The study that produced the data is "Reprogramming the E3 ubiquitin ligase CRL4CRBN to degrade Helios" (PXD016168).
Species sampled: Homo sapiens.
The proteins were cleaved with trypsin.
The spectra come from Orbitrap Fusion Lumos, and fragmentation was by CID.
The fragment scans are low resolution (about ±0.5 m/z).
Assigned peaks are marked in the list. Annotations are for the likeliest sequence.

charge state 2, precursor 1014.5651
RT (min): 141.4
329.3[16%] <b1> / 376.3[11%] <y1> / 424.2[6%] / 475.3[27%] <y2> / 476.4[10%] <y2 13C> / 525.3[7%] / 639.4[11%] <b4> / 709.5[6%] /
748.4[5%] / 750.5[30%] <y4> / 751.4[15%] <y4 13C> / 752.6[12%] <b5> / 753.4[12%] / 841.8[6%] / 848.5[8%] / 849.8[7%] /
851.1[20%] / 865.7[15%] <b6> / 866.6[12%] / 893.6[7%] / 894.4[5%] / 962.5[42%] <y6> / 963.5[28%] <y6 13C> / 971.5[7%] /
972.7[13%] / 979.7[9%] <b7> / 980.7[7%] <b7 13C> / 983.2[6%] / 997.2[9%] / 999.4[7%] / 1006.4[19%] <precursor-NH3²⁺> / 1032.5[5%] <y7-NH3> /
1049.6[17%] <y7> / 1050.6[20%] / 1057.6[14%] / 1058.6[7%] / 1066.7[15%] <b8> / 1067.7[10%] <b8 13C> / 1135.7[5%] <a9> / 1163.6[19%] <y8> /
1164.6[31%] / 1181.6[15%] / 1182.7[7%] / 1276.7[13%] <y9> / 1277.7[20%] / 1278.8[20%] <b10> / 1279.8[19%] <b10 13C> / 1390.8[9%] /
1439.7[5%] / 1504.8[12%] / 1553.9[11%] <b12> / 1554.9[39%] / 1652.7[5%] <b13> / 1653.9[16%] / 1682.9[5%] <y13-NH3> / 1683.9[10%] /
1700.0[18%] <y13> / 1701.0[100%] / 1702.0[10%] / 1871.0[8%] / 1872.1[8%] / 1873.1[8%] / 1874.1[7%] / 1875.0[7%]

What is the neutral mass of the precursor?
First m/z − 1.00728, then × 2: 2027.116 Da.

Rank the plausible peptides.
{"(tmt)-VPVNLLNSPDC(cam)DVK(tmt)": "almost certain"}

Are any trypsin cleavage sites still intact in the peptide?
The peptide contains none.

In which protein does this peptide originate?
Dual specificity protein kinase TTK (TTK, P33981), residues 274 to 287.

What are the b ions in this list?
b1, b4, b5, b6, b7, b8, b10, b12 and b13.